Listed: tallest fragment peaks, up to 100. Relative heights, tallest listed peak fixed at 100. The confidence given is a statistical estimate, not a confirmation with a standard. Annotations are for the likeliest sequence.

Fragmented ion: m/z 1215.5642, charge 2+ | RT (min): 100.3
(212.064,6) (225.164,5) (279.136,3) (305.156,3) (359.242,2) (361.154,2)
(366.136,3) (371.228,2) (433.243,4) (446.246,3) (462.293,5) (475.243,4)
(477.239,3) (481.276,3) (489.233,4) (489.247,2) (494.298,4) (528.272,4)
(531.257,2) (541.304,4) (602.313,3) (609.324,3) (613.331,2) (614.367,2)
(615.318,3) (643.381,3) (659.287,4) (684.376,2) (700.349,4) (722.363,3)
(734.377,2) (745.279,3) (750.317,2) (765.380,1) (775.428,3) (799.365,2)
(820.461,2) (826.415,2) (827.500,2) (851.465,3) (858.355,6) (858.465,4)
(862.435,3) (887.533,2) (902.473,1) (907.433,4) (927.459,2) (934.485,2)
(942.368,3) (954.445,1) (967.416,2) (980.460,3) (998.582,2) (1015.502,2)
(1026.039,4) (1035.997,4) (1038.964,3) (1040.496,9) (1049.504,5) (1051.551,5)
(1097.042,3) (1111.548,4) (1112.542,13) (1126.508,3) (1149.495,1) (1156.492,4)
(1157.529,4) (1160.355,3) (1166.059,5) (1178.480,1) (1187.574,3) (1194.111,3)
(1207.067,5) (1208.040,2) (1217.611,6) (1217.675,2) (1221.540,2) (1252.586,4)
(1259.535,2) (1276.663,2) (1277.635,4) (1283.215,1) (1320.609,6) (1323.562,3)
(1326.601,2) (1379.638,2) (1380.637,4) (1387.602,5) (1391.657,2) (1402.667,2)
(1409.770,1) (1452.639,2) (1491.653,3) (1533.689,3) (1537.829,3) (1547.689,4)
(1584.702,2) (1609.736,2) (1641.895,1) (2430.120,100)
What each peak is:
mz,ion
2430.120,p
1040.496,y9
1207.067,p-NH3++
494.298,y4
1111.548,y10
1157.529,y22-NH3++
1491.653,b15
609.324,y5
361.154,b3
531.257,b5
1149.495,b11
Peptide call: VSC[Propionamide]LGVTDDGMAVATGSWDSFLK
Posterior probability: 0.90
Molecular formula: C105H164N26O36S2; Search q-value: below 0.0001; Precursor neutral mass: 2429.114 Da

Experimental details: The specimen is from Homo sapiens. Proteolysis: trypsin. Data were collected on timsTOF Pro.